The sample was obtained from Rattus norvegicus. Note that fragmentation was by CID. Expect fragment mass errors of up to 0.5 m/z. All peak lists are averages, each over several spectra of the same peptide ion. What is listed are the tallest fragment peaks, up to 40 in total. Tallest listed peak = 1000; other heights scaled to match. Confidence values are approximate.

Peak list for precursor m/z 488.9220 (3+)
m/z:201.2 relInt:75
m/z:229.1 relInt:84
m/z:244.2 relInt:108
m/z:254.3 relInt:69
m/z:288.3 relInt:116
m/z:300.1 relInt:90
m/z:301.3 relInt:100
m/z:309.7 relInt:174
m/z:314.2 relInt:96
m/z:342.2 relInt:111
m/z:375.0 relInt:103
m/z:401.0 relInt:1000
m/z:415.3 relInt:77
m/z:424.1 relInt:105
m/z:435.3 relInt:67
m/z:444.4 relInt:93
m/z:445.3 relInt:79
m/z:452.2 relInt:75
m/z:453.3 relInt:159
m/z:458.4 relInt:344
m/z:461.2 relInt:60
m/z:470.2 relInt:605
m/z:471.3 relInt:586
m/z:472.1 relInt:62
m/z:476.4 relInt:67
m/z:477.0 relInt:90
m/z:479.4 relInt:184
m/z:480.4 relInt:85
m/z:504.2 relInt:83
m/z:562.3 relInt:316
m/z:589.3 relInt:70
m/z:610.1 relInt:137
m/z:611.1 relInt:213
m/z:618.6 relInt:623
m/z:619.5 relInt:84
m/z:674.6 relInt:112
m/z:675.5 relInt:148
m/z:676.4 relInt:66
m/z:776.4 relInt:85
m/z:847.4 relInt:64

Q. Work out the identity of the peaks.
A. 288.3 (y(2)); 458.4 (y(4)); 309.7 (y(5) 2+); 562.3 (y(10) 2+); 675.5 (y(12) 2+); 229.1 (b(2)); 342.2 (b(3)); 776.4 (b(7)); 847.4 (b(8)); 504.2 (b(9) 2+); 589.3 (b(11) 2+); 610.1 (y(11)-H2O 2+); 415.3 (b(8)-H2O 2+); 314.2 (a(3)); 618.6 (y(11) 2+ or y(5))

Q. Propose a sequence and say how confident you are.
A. DLLFTDAAC[Carbamidomethyl]GLLR (very high, 99%)

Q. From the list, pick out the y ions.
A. y2, y4, y5, y10 and y12.